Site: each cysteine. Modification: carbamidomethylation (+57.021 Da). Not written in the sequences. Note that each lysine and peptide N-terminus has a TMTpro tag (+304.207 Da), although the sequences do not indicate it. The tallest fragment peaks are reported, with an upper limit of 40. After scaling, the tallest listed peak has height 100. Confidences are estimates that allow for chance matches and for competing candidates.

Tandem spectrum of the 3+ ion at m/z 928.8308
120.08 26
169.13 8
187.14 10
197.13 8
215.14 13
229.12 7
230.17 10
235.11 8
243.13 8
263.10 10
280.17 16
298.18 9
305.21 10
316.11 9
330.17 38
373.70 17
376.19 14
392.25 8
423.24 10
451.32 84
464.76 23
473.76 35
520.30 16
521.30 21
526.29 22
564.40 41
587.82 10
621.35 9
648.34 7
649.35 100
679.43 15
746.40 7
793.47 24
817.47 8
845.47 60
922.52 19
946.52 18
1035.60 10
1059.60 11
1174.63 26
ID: SQEPVTLDFLDAELENDIK, very strong
Molecular formula: C111[13C]14H200N24[15N]4O42 | Precursor mass error: -0.7 ppm | Bonds covered: 14 of 18 | Source protein: Voltage-dependent calcium channel subunit alpha-2/delta-1 (Cacna2d1, P54290) | Residues: 533-551 | Taxon: Rattus norvegicus
Peaks accounted for:
120.08 F immonium
169.13 int(PV-CO)
187.14 int(TL-CO)
197.13 int(PV)
215.14 int(TL)
229.12 int(LD)
235.11 int(DF-CO)
243.13 int(EL)
263.10 int(DF)
280.17 int(PVT-H2O)
298.18 int(PVT)
305.21 intact tag
316.11 int(DAE)
330.17 int(TLD)
376.19 int(LDF)
392.25 b1
451.32 y1
520.30 b2
526.29 int(PVTLD)
564.40 y2
621.35 a3
649.35 b3
679.43 y3
746.40 b4
793.47 y4
817.47 a5
845.47 b5
922.52 y5
946.52 b6
1035.60 y6
1059.60 b7
1174.63 b8

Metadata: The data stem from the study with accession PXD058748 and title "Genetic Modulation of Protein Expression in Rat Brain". Origin (species): Rattus norvegicus. Conditions of this sample: material: whole brain. Digestion: trypsin. Measured on Orbitrap Fusion (HCD).